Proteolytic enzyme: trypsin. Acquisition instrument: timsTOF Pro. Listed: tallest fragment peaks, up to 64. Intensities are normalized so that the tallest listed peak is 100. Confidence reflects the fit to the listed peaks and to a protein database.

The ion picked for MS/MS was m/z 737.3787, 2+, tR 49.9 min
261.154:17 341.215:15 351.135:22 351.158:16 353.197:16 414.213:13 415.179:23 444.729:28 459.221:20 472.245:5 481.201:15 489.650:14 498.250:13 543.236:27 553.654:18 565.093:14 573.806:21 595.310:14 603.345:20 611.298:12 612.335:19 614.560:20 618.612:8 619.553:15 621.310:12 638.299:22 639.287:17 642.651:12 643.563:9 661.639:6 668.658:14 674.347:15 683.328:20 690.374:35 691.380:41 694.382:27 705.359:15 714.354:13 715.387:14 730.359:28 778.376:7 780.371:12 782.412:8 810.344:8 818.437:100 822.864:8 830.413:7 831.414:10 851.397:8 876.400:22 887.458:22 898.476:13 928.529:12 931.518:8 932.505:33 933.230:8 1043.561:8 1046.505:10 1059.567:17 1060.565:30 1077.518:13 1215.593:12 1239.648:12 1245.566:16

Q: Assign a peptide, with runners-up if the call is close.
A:
1) GDLEQLQSTLQNK - confident, 99%

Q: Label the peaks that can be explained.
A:
mz,ion
261.154,y2
415.179,b4
543.236,b5
603.345,y5
638.299,b6-H2O
639.287,b6-NH3
690.374,y6
818.437,y7
931.518,y8
1059.567,y9

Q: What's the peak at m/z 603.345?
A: The annotation at m/z 603.345 is y5, which stands for the last 5 residues (TLQNK), charge 1+.